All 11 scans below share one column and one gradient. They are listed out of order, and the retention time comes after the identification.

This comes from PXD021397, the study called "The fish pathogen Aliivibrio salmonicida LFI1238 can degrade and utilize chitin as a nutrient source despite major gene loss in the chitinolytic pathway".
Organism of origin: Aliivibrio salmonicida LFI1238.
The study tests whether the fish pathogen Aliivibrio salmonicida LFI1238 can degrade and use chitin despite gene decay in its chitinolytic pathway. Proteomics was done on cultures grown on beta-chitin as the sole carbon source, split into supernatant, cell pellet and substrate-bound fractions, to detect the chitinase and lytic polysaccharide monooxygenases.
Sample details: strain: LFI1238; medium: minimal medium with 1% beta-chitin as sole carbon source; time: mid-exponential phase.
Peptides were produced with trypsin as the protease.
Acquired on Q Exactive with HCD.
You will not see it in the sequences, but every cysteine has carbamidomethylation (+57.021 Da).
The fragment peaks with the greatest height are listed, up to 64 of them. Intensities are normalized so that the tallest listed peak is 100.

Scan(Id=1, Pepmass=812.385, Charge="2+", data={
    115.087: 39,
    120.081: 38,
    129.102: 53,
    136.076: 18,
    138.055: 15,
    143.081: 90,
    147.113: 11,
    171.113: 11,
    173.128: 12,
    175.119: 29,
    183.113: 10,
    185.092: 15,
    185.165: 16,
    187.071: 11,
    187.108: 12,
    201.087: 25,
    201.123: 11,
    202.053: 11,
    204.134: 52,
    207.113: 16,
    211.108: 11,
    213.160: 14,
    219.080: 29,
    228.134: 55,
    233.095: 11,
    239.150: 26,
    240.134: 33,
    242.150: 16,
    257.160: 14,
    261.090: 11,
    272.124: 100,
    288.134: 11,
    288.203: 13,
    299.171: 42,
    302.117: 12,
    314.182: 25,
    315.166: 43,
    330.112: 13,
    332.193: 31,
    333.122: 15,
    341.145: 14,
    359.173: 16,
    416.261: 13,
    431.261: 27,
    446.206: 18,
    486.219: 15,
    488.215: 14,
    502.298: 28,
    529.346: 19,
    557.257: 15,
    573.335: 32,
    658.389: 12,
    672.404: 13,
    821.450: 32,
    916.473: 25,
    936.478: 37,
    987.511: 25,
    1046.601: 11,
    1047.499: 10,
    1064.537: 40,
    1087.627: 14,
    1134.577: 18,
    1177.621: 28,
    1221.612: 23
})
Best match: AAEMSFADEVAAVQKG (confidence 99%)
Peak labels: {"115.09": "a2", "120.08": "immonium F", "143.08": "b2", "187.11": "y2-NH3", "204.13": "y2", "242.15": "int VAA", "272.12": "b3", "299.17": "int AVQ", "314.18": "y3-H2O", "315.17": "y3-NH3", "332.19": "y3", "431.26": "y4", "502.30": "y5", "573.34": "y6", "672.40": "y7", "916.47": "y9", "987.51": "y10", "1134.58": "y11", "1221.61": "y12"}
RT (min): 37.7

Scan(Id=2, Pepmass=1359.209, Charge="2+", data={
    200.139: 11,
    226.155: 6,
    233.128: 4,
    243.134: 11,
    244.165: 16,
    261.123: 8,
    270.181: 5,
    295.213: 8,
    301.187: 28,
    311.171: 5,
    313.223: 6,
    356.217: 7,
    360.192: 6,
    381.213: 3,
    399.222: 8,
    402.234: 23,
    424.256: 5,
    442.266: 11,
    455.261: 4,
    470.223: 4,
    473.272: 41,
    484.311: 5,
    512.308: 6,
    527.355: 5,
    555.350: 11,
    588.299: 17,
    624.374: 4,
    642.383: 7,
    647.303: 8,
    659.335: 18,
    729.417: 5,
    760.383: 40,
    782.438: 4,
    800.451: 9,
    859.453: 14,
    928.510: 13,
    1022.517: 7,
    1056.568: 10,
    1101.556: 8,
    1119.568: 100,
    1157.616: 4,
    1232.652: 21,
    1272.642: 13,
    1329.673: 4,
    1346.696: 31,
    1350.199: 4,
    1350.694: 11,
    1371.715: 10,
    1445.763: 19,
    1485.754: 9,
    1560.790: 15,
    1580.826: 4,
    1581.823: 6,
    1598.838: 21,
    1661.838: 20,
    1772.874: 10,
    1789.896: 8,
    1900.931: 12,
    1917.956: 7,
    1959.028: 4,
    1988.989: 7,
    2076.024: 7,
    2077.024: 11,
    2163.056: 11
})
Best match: AKIELSSAQQTDVNLPYVTADATGPK (confidence 99%)
Peak labels: {"200.14": "b2", "226.16": "y2-H2O", "233.13": "int PY-CO", "243.13": "int IE", "244.17": "y2", "261.12": "int PY", "295.21": "b3-H2O", "301.19": "y3", "313.22": "b3", "356.22": "int IEL", "360.19": "int PYV", "402.23": "y4", "424.26": "b4-H2O", "442.27": "b4", "455.26": "y5-H2O", "473.27": "y5", "484.31": "int KIEL", "527.36": "a5", "555.35": "b5", "588.30": "y6", "624.37": "b6-H2O", "642.38": "b6", "647.30": "int PYVTAD", "659.34": "y7", "729.42": "b7", "760.38": "y8", "782.44": "b8-H2O", "800.45": "b8", "859.45": "y9", "928.51": "b9", "1022.52": "y10", "1056.57": "b10", "1101.56": "y11-H2O", "1119.57": "y11", "1157.62": "b11", "1232.65": "y12", "1272.64": "b12", "1329.67": "y13-NH3", "1346.70": "y13", "1350.20": "parent-H2O^2", "1350.69": "parent-NH3^2", "1371.72": "b13", "1445.76": "y14", "1485.75": "b14", "1560.79": "y15", "1580.83": "b15-H2O", "1581.82": "b15-NH3", "1598.84": "b15", "1661.84": "y16", "1772.87": "y17-NH3", "1789.90": "y17", "1900.93": "y18-NH3", "1917.96": "y18", "1988.99": "y19", "2076.02": "y20", "2077.02": "y20 isotope", "2163.06": "y21"}
RT (min): 35.8

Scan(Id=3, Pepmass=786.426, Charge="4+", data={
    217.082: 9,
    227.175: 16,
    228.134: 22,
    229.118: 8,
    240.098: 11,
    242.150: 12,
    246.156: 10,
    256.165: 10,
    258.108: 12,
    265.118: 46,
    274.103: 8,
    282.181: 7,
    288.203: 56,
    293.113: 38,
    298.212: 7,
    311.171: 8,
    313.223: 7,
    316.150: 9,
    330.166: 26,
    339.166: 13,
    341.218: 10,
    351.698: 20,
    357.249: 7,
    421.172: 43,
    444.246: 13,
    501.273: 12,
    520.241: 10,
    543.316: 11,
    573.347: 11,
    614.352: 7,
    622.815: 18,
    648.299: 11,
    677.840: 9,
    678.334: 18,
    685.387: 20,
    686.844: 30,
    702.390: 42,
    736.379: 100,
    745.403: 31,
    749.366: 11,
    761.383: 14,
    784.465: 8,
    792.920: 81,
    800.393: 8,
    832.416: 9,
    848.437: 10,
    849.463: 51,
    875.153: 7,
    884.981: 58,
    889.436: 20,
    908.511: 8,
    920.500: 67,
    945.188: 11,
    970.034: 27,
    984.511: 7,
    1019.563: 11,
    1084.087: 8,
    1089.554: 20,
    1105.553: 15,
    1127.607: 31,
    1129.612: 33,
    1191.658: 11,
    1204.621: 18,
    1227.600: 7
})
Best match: YEQVGAIKSEVVAALLVQNEALDEREIR (confidence 99%)
Peak labels: {"217.08": "int SE", "227.18": "int LL", "228.13": "int QV", "229.12": "int EV", "240.10": "int EQ-H2O", "242.15": "int GAI", "256.17": "int AAL", "258.11": "int EQ", "265.12": "a2", "288.20": "y2", "293.11": "b2", "298.21": "int ALL", "313.22": "int AIK", "316.15": "int SEV", "341.22": "int LVQ", "351.70": "y5^2", "421.17": "b3", "444.25": "int KSEV", "501.27": "y8^2", "520.24": "b4", "573.35": "y4", "622.82": "y10^2", "648.30": "b6", "677.84": "y11-H2O^2", "678.33": "y11-NH3^2", "686.84": "y11^2", "702.39": "y5", "736.38": "y12^2", "761.38": "b7", "792.92": "y13^2", "800.39": "y6-NH3", "849.46": "y14^2", "875.15": "y24^3", "884.98": "y15^2", "920.50": "y16^2", "970.03": "y17^2", "984.51": "y8-NH3", "1019.56": "y18^2", "1084.09": "y19^2", "1105.55": "b10", "1127.61": "y20^2", "1191.66": "y21^2", "1204.62": "b11", "1227.60": "y10-NH3"}
RT (min): 47.6

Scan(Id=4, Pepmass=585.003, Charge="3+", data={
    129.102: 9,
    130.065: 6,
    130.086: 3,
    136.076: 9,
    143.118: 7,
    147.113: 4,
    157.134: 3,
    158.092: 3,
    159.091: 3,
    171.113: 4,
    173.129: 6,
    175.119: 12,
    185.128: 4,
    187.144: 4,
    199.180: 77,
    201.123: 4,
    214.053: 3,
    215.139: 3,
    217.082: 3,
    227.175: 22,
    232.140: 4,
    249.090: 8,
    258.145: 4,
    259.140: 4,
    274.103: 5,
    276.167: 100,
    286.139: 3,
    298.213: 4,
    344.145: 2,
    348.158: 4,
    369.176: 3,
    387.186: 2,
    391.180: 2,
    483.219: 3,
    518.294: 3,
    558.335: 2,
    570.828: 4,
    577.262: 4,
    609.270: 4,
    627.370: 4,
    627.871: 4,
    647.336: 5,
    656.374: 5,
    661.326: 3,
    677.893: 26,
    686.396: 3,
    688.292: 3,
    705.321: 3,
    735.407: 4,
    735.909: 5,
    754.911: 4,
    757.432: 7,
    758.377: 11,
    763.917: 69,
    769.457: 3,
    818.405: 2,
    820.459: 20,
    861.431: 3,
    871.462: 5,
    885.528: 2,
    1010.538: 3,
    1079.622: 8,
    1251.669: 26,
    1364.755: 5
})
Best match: LLGDTLLRLPGVNDTR (confidence 99%)
Peak labels: {"143.12": "int LG-CO", "158.09": "y1-NH3", "171.11": "int LG", "175.12": "y1", "187.14": "int TL-CO", "199.18": "a2", "215.14": "int TL", "217.08": "int DT", "227.18": "b2", "259.14": "y2-NH3", "274.10": "int GDT", "276.17": "y2", "286.14": "int LGD", "387.19": "int LGDT", "483.22": "int PGVND", "570.83": "y10^2", "627.37": "y11^2", "627.87": "y11^2 isotope", "661.33": "y6", "677.89": "y12^2", "735.41": "y13^2", "735.91": "y13^2 isotope", "754.91": "y14-H2O^2", "758.38": "y7", "763.92": "y14^2", "820.46": "y15^2", "871.46": "y8", "1010.54": "y9-NH3"}
Probable second peptide in the scan: TM(+15.99)VFNINTLQWDEK/3 at m/z 585.62, with y1 147.11, b2 249.09, b3 348.16, y3 391.18, y4 577.26, b5 609.27, y5 705.32, y6 818.41
RT (min): 45.0

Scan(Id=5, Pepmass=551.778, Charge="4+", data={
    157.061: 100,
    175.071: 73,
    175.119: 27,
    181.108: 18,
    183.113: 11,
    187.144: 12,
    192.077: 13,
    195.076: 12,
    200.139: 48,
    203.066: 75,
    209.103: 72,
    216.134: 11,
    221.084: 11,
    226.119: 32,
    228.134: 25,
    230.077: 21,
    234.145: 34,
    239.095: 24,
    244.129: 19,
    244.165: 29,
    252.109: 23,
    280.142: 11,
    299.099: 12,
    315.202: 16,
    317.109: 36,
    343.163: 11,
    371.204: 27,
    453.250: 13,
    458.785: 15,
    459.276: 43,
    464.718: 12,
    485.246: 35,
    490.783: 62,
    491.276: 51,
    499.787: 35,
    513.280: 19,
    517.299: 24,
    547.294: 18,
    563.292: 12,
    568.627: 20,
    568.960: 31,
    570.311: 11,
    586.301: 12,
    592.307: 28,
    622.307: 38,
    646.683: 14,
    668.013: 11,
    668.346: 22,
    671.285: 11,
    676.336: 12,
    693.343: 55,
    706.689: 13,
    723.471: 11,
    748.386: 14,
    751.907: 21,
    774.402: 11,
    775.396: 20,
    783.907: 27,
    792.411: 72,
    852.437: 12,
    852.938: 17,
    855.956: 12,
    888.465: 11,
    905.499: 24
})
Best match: SDNLAHASM(+15.99)IDKIVAHNHSK (confidence 99%)
Peak labels: {"175.07": "a2", "181.11": "int AH-CO", "200.14": "int NL-CO", "203.07": "b2", "209.10": "int AH", "216.13": "y2-H2O", "228.13": "int NL", "230.08": "int DN", "234.15": "y2", "244.13": "int DK", "252.11": "int HN", "280.14": "int AHA", "299.10": "b3-H2O", "317.11": "b3", "343.16": "int DNL", "371.20": "y3", "453.25": "y8^2", "485.25": "y4", "517.30": "y9^2", "568.63": "y15^3", "568.96": "y15^3 isotope", "592.31": "y16^3", "622.31": "y5", "668.01": "y18^3", "668.35": "y18^3 isotope", "693.34": "y6", "748.39": "y13^2", "751.91": "y14-CH4SO^2", "774.40": "y7-H2O", "783.91": "y14^2", "792.41": "y7", "852.44": "y15^2", "852.94": "y15^2 isotope", "888.47": "y8-NH3", "905.50": "y8"}
RT (min): 16.1

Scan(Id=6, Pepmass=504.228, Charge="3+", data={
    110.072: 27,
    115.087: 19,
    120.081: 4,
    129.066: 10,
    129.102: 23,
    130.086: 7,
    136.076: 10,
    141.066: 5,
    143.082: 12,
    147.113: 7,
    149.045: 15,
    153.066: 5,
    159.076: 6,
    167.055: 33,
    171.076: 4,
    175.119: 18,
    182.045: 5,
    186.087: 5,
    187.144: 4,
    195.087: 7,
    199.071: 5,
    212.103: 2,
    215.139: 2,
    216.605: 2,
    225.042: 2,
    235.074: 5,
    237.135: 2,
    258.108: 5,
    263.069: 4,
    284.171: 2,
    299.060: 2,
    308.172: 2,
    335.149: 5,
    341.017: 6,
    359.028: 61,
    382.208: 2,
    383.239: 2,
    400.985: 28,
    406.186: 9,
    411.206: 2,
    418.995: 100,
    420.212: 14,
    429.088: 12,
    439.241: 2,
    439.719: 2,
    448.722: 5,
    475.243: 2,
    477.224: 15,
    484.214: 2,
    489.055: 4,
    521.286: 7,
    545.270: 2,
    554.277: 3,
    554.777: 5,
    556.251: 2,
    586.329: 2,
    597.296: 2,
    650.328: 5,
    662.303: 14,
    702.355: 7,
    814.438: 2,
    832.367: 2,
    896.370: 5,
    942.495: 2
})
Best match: AGGGSATLSM(+15.99)GQAACR (confidence 99%)
Peak labels: {"129.07": "b2", "175.12": "y1", "186.09": "b3", "335.15": "y2", "406.19": "y3", "477.22": "y4", "484.21": "b7-H2O", "597.30": "b8-H2O", "662.30": "y6", "832.37": "y8-CH4SO", "896.37": "y8"}
RT (min): 13.1

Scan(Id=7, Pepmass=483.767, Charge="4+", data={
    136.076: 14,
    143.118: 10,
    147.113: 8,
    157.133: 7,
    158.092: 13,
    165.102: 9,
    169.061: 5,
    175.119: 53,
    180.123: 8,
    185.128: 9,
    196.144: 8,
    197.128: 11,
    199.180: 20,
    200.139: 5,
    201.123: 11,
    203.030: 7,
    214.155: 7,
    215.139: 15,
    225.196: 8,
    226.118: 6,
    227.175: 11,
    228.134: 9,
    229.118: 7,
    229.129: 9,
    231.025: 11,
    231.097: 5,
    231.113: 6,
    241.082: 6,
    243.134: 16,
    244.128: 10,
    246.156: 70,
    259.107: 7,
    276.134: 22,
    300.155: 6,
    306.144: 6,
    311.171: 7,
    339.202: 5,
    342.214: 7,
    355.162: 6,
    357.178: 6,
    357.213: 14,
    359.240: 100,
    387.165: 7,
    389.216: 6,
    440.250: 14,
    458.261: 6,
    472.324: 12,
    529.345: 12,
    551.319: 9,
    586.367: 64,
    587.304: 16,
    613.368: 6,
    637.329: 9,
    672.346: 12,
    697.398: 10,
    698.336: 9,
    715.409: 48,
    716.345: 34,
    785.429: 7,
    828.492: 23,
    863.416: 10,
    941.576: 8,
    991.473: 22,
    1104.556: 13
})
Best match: KDITEEFQILEGGLLAR (confidence 99%)
Peak labels: {"157.13": "int LA-CO", "158.09": "y1-NH3", "175.12": "y1", "180.12": "y3^2", "185.13": "int LA", "197.13": "int IT-H2O", "199.18": "int IL-CO", "201.12": "int DI-CO", "215.14": "int IT", "226.12": "b2-H2O", "227.18": "int IL", "228.13": "int GGL", "229.12": "int DI", "229.13": "y2-NH3", "231.10": "int TE", "243.13": "int LE", "244.13": "b2", "246.16": "y2", "276.13": "int FQ", "300.16": "int LEG", "339.20": "b3-H2O", "342.21": "y3-NH3", "357.18": "int LEGG", "357.21": "b3", "359.24": "y3", "389.22": "int FQI", "440.25": "b4-H2O", "458.26": "b4", "472.32": "y4", "529.35": "y5", "586.37": "y6", "587.30": "b5", "697.40": "y7-H2O", "698.34": "b6-H2O", "715.41": "y7", "716.35": "b6", "828.49": "y8", "863.42": "b7", "941.58": "y9", "991.47": "b8", "1104.56": "b9"}
RT (min): 52.9

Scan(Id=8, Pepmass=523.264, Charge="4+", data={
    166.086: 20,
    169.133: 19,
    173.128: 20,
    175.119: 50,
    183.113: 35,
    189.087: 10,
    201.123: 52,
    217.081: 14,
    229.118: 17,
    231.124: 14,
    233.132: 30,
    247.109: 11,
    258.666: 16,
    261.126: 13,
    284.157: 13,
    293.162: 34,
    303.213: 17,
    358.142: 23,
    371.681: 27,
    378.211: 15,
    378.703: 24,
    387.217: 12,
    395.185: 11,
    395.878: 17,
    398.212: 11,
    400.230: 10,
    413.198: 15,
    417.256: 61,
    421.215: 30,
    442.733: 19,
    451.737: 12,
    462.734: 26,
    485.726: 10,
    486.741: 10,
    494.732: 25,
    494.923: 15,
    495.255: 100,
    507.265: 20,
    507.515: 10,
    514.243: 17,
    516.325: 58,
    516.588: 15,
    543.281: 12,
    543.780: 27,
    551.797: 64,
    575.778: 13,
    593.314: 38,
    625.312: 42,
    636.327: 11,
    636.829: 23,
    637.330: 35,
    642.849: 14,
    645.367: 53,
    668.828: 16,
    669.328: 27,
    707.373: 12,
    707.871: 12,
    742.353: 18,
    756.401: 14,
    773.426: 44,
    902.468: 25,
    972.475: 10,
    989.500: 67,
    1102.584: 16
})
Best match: M(+15.99)KHTVEVM(+15.99)ISEQEVNKR (confidence 99%)
Peak labels: {"173.13": "int TV-CO", "175.12": "y1", "183.11": "int TV-H2O", "189.09": "int SE-CO", "201.12": "int TV", "217.08": "int SE", "229.12": "int VE", "233.13": "int M(+15.99)I-CO", "247.11": "int VM(+15.99)", "258.67": "y4^2", "261.13": "int M(+15.99)I", "303.21": "y2", "371.68": "b6^2", "378.21": "y6-H2O^2", "378.70": "y6-NH3^2", "387.22": "y6^2", "395.19": "b3-H2O", "400.23": "y3-NH3", "413.20": "b3", "417.26": "y3", "421.22": "b7^2", "442.73": "y7-H2O^2", "451.74": "y7^2", "485.73": "b8-H2O^2", "486.74": "y8-NH3^2", "494.73": "b8^2", "495.26": "y8^2", "507.27": "parent-CH4SO^4", "507.52": "parent-CH4SO^4 isotope", "514.24": "b4", "516.33": "y4", "543.28": "y9-NH3^2", "551.80": "y9^2", "593.31": "y10-CH4SO^2", "625.31": "y10^2", "645.37": "y5", "742.35": "b6", "756.40": "y6-NH3", "773.43": "y6", "902.47": "y7", "972.48": "y8-NH3", "989.50": "y8", "1102.58": "y9"}
RT (min): 14.6

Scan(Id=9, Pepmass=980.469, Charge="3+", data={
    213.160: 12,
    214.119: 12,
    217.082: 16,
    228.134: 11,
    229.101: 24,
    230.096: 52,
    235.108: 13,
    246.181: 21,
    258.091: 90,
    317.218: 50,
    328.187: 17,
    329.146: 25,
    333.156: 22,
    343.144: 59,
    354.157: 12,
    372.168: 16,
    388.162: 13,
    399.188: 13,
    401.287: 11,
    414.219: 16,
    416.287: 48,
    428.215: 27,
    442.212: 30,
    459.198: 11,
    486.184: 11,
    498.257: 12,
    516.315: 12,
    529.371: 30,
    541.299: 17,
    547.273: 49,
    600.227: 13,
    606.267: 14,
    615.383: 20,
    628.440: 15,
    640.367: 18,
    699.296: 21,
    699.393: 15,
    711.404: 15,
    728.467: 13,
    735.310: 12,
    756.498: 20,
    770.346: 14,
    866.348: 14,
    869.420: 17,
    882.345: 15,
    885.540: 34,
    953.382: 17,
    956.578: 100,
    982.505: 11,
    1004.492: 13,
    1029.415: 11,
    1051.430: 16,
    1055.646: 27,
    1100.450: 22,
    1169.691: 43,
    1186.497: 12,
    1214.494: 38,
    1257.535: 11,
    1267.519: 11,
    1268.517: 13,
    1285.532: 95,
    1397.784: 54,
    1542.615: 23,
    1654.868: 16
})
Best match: GQFSMEFSHYAPCPMNVAEQVIVAVK (confidence 99%)
Peak labels: {"213.16": "int VI", "214.12": "int NV", "228.13": "int QV", "229.10": "int PM", "230.10": "int PC-CO", "235.11": "int FS", "246.18": "y2", "258.09": "int PC", "317.22": "y3", "329.15": "int AEQ", "333.16": "b3", "343.14": "int PMN", "354.16": "int FSH-H2O", "372.17": "int FSH", "388.16": "int SHY", "416.29": "y4", "428.22": "int VAEQ", "442.21": "int PMNV", "459.20": "int SHYA", "486.18": "int PCPM", "529.37": "y5", "600.23": "int PCPMN", "628.44": "y6", "699.30": "int PCPMNV", "699.39": "y13^2", "756.50": "y7", "885.54": "y8", "956.58": "y9", "1051.43": "b9", "1055.65": "y10", "1169.69": "y11", "1186.50": "a10", "1214.49": "b10", "1257.54": "a11", "1267.52": "b11-H2O", "1268.52": "b11-H2O isotope", "1285.53": "b11", "1397.78": "y13", "1542.62": "b13", "1654.87": "y15"}
RT (min): 55.3

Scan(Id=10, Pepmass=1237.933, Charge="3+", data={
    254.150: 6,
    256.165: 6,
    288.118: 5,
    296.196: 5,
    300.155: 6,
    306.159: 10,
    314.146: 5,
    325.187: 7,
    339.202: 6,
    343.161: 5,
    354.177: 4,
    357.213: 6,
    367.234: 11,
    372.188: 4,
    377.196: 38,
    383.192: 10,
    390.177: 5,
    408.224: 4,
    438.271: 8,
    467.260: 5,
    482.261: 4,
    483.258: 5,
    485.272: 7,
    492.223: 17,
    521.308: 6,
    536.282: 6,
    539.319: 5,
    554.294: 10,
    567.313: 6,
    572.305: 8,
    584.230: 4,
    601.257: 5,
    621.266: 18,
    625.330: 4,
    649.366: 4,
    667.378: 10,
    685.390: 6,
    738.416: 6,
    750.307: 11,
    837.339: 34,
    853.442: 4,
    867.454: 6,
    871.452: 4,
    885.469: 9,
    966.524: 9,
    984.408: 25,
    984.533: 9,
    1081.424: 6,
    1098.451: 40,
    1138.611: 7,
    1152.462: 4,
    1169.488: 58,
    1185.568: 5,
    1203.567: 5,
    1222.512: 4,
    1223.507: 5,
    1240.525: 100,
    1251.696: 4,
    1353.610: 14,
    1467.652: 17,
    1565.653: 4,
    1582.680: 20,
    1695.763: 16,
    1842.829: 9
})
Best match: LAATQSIAEVATLSAEANQFLDNIAANFSEEDAMR (confidence 99%)
Peak labels: {"256.17": "b3", "288.12": "int SAE", "300.16": "int AEV", "306.16": "y2", "314.15": "int ANQ", "339.20": "b4-H2O", "343.16": "int LDN", "357.21": "b4", "372.19": "int AATQ", "377.20": "y3", "390.18": "int NQF", "467.26": "b5-H2O", "485.27": "b5", "492.22": "y4", "554.29": "b6-H2O", "572.31": "b6", "621.27": "y5", "667.38": "b7-H2O", "685.39": "b7", "738.42": "b8-H2O", "750.31": "y6", "837.34": "y7", "867.45": "b9-H2O", "885.47": "b9", "966.52": "b10-H2O", "984.41": "y8", "984.53": "b10", "1081.42": "y9-NH3", "1098.45": "y9", "1138.61": "b12-H2O", "1152.46": "y10-NH3", "1169.49": "y10", "1222.51": "y11-H2O", "1223.51": "y11-NH3", "1240.53": "y11", "1251.70": "b13-H2O", "1353.61": "y12", "1467.65": "y13", "1565.65": "y14-NH3", "1582.68": "y14", "1695.76": "y15", "1842.83": "y16"}
RT (min): 78.4

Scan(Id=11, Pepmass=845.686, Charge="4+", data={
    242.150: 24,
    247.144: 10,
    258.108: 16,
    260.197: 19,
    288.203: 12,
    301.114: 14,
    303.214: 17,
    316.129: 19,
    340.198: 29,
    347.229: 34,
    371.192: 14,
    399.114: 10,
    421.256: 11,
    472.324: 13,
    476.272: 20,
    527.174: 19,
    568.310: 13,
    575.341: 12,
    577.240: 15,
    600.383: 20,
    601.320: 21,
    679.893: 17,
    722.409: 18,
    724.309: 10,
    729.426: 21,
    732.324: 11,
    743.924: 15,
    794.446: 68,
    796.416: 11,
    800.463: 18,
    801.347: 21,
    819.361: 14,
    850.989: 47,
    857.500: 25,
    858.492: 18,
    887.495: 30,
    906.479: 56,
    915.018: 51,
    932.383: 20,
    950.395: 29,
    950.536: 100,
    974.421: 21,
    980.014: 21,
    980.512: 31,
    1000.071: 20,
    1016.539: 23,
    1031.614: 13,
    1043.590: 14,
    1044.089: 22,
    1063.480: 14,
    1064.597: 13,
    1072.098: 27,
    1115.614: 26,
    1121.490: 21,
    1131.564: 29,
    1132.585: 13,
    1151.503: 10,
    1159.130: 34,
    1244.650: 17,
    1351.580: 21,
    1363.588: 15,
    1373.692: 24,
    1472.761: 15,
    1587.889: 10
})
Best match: IAGEMTESMLSSGSVAQITQGNRPIVFVESIK (confidence 99%)
Peak labels: {"242.15": "b3", "247.14": "int VF", "258.11": "int AGE", "260.20": "y2", "347.23": "y3", "371.19": "b4", "476.27": "y4", "575.34": "y5", "679.89": "y12^2", "722.41": "y6", "732.32": "b7", "743.92": "y13^2", "794.45": "y14^2", "801.35": "b8-H2O", "819.36": "b8", "850.99": "y15^2", "915.02": "y16^2", "932.38": "b9-H2O", "950.40": "b9", "950.54": "y17^2", "1000.07": "y18^2", "1031.61": "y9", "1043.59": "y19^2", "1044.09": "y19^2 isotope", "1063.48": "b10", "1072.10": "y20^2", "1115.61": "y21^2", "1159.13": "y22^2", "1363.59": "b14-H2O", "1587.89": "y14"}
RT (min): 50.2